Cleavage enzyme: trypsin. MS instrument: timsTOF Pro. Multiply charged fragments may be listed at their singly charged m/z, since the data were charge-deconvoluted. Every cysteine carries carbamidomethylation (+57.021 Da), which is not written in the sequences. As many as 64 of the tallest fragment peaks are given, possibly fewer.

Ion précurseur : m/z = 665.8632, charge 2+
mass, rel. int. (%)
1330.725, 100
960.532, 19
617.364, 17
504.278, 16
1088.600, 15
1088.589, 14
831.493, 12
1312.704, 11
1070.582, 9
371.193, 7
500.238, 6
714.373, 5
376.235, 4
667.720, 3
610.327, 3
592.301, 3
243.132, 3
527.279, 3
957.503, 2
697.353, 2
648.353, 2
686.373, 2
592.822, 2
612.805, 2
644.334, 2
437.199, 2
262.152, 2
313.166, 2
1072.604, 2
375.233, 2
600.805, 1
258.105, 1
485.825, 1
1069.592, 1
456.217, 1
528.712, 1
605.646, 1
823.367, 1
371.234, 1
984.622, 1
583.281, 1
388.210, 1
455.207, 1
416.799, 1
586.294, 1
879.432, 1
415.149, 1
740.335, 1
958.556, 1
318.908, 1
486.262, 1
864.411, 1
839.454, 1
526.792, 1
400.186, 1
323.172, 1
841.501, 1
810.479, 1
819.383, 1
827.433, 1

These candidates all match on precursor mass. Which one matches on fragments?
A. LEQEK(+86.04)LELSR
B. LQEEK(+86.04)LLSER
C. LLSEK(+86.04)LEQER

A. Compare the matched b and y ions: 12 for A, 7 for B and 0 for C.

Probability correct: 0.90
Identified fragments:
- 1330.725: precursor
- 960.532: y7
- 617.364: y5
- 504.278: y4
- 1088.589: y8
- 831.493: y6
- 1070.582: y8-H2O
- 371.193: b3
- 500.238: b4
- 714.373: b5
- 243.132: b2
- 697.353: b5-NH3
- 686.373: a5
- 262.152: y2
- 375.233: y3
- 600.805: y9-NH3^2
- 1069.592: b8
- 486.262: y4-H2O